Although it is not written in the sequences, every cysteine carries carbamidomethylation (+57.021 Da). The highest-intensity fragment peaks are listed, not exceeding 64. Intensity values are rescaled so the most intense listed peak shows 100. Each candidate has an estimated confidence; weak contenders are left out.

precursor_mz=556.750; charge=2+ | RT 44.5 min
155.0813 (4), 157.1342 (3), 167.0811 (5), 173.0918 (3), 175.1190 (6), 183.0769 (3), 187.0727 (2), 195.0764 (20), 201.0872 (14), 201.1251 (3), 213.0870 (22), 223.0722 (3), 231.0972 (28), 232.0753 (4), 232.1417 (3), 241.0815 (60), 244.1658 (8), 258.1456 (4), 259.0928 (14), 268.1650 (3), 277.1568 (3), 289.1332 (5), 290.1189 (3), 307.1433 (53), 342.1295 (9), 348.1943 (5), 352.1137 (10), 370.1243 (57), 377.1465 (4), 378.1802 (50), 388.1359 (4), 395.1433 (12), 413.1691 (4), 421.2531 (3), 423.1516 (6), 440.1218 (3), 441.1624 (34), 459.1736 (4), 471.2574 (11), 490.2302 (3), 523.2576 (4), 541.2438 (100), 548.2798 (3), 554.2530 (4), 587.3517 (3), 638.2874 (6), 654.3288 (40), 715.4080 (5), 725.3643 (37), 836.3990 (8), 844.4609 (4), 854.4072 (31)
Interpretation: EEEAIYACK (99%)
Modified residues: only the fixed ones; Share of listed intensity explained: 76%; Bond coverage: 6 of 8; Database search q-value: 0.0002; Protein match: UTP--glucose-1-phosphate uridylyltransferase (galF, O67602); Residues: 239-247; Measured neutral mass: 1111.485 Da; Termini: one end was not made by the enzyme; Stretches of unproven order: C8-K9
Labelled peaks: 173.0918 EA-CO internal, 183.0769 EA-H2O internal, 201.0872 EA internal, 231.0972 a2, 232.0753 AC internal, 241.0815 b2-H2O, 259.0928 b2, 277.1568 IY internal, 289.1332 y2-H2O, 290.1189 y2-NH3, 307.1433 y2, 348.1943 AIY internal, 370.1243 b3-H2O, 378.1802 y3, 388.1359 b3, 441.1624 b4-H2O, 459.1736 b4, 541.2438 y4, 654.3288 y5, 725.3643 y6, 836.3990 y7-H2O, 854.4072 y7

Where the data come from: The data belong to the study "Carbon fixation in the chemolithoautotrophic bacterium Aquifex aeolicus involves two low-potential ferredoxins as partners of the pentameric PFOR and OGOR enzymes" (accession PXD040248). Taxon: Aquifex aeolicus. Sample details: strain: VF5; material: cells; medium: SME mineral medium with thiosulfate under H2/CO2; time: late exponential phase; extract: total protein extract (5% SDS), S-Trap digestion. The sample was digested using trypsin. Tandem mass spectra were obtained on Q Exactive by means of HCD fragmentation.